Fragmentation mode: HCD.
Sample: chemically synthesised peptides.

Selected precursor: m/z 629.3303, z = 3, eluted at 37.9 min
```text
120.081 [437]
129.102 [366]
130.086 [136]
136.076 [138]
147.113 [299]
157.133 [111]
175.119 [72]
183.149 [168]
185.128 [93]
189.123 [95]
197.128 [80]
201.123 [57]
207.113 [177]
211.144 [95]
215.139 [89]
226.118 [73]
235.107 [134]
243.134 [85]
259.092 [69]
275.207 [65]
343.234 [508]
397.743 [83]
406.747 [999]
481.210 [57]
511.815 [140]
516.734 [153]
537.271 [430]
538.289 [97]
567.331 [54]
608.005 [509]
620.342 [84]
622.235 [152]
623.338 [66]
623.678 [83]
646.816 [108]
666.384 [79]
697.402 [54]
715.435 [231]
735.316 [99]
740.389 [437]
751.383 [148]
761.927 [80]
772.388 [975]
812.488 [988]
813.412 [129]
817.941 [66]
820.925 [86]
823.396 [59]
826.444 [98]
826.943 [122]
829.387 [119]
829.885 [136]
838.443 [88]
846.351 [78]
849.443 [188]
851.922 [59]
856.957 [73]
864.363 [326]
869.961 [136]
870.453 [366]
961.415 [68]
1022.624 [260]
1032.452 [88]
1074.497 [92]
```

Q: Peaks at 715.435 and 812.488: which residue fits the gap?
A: Observed 97.053, residue mass 97.053, matched to proline (P).

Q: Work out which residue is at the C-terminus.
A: That is lysine (K).

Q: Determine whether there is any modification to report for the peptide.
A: None.

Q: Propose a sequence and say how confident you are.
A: FSEEEIEPLPPTLEKK [confident, 99%]

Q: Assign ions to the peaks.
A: 120.08 [Imm-F], 129.10 [y1-H2O], 130.09 [y1-NH3], 147.11 [y1], 183.15 [internal PL-CO], 197.13 [internal TL-H2O], 207.11 [a2], 211.14 [internal PL], 215.14 [internal TL], 235.11 [b2], 243.13 [internal EI], 259.09 [internal EE], 275.21 [y2], 397.74 [y7-H2O²⁺], 406.75 [y7²⁺], 511.82 [y9²⁺], 538.29 [internal PPTLE], 567.33 [y10-H2O²⁺], 622.24 [b5], 666.38 [internal PPTLEK], 697.40 [y12²⁺], 715.44 [y6], 735.32 [b6], 761.93 [y13²⁺], 812.49 [y7], 826.44 [y14²⁺], 826.94 [y14²⁺ iso1], 846.35 [b7-H2O], 864.36 [b7], 869.96 [y15²⁺], 961.42 [b8], 1022.62 [y9], 1074.50 [b9]